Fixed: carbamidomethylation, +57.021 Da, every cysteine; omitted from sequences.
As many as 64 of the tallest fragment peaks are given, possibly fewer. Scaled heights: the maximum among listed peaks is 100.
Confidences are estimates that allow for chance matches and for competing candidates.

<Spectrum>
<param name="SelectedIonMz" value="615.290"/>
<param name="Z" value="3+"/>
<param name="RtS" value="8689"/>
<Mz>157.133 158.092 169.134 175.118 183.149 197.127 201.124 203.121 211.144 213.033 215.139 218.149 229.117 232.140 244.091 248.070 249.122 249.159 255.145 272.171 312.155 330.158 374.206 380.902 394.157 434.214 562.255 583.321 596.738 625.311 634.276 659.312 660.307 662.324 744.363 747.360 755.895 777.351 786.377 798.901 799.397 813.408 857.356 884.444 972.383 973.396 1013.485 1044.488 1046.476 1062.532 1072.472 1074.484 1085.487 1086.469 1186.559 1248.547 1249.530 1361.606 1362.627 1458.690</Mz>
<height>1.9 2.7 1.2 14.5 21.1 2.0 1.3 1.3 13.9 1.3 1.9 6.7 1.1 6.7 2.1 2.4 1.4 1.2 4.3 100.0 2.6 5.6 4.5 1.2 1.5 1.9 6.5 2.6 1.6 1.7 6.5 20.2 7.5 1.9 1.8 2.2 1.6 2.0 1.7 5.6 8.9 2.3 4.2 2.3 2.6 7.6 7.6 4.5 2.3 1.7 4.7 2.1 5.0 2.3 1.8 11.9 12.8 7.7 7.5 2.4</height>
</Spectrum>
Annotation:
175.118	y1
232.140	y2
562.255	y5
659.312	y6
330.158	y6 2+
625.311	y12 2+
798.901	y15 2+
248.070	b2
973.396	b9
1072.472	b10
158.092	y1-NH3
799.397	y15 2+ iso1
Shortlist:
1. SCSFLIADGVLPSNEGR with a sodium ion in place of a proton (+21.982 Da); the site is not settled: 90%
From protein: Alanine--tRNA ligase (alaS, Q9I553)
Protein's organism: Pseudomonas aeruginosa

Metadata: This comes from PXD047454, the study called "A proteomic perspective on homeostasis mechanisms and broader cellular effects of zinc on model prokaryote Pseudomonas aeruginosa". The sample was obtained from Pseudomonas aeruginosa PAO1. Protease for the digest: trypsin. These spectra were measured on Q Exactive.